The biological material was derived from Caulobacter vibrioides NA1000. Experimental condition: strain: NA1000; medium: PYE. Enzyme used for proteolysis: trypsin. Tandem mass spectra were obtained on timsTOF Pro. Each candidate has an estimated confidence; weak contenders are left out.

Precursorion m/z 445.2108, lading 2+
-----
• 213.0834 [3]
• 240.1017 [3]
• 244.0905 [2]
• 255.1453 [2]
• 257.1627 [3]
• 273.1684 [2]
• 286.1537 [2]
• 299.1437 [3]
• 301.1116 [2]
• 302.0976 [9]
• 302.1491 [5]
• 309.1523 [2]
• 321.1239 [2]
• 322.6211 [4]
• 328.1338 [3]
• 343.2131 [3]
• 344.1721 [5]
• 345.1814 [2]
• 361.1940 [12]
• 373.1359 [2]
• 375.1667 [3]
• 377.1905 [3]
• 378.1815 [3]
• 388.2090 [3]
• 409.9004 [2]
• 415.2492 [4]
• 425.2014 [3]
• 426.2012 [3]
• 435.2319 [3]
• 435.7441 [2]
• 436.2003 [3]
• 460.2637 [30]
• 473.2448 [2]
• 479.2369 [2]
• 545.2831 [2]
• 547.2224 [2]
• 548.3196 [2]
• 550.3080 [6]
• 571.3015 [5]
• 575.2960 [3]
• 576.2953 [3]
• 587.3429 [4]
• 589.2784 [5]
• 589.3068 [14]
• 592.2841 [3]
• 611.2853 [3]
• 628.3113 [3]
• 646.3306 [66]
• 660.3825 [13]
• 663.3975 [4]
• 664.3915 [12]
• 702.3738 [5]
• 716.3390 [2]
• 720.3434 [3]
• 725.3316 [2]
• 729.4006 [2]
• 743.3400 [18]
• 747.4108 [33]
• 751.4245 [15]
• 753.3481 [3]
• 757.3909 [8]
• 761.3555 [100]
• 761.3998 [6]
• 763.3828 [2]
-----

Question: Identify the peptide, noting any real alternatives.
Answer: {"GADGEVWR": "near certain"}

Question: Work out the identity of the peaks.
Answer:
- 244.0905: b3+
- 286.1537: y4-H2O++
- 301.1116: b4+
- 302.0976: internal DGE
- 344.1721: y2-NH3+
- 361.1940: y2+
- 373.1359: internal ADGE
- 436.2003: parent-H2O++
- 460.2637: y3+
- 571.3015: y4-H2O+
- 589.3068: y4+
- 628.3113: y5-H2O+
- 646.3306: y5+
- 743.3400: y6-H2O+
- 761.3555: y6+